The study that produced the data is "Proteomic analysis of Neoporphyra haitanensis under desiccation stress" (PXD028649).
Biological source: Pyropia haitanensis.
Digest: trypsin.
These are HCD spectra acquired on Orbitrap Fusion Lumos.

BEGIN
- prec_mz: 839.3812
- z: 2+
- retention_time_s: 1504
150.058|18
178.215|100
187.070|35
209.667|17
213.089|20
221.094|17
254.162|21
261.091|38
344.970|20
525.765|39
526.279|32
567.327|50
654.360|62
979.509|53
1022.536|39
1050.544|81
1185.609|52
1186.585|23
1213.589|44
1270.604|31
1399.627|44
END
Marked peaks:
- 1050.544: b11
- 654.360: b6
- 979.509: b10
- 1185.609: a12
- 567.327: b5
- 1213.589: b12
- 525.765: b11^2
- 1022.536: a11
- 261.091: y2-H2O
- 187.070: internal-GE
- 1270.604: b13
- 254.162: b2
- 213.089: internal-PD
- 150.058: y1
- 221.094: internal-YG
Top candidate: RPDVVSPGGNAYGEEM
Est. probability: 99%
Molecular formula: C70H108N20O26S | Calculated mass: 1676.7464 Da | Mass error: +0.8 ppm | Observed mass: 1676.748 Da | Stretches of unproven order: R1-P2, D3-V5, P7-N10